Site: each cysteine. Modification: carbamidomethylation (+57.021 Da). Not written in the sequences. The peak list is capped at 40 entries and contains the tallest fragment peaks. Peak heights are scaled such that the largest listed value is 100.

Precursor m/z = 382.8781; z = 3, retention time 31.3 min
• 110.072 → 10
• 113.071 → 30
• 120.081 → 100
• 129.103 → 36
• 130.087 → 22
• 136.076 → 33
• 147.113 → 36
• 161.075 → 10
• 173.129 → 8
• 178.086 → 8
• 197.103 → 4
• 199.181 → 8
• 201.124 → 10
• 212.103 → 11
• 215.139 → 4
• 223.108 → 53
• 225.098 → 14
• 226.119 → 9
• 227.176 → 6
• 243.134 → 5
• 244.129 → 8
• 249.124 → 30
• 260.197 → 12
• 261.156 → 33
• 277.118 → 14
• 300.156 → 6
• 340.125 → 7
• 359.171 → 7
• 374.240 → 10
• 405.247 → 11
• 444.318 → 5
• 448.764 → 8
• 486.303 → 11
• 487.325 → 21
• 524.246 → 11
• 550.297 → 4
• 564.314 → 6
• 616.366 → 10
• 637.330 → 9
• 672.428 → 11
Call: SYSHDIALLK
Assignment confidence: 0.99
Next best: none in contention
Molecular formula: C52H83N13O16; Calculated mass: 1145.6081 Da; Bond coverage: 6 of 9; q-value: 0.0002; Order not shown by the fragments: S1-Y2, D5-I6, A7-L8
Annotated peaks: a2 223.108, y1 147.113, y1-H2O 129.103, imm Y 136.076, y1-NH3 130.087, y2 260.197, y6 672.428, y7++ 405.247, imm H 110.072, y8++ 448.764, int. SHD 340.125, int. DIA 300.156, y4 444.318

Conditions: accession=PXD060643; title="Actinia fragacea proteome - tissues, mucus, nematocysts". Taxon: Actinia fragacea. Conditions of this sample: extract: SDT buffer protein extract, trypsin digest. The proteins had been digested by trypsin. Data were collected with HCD fragmentation on Q Exactive HF.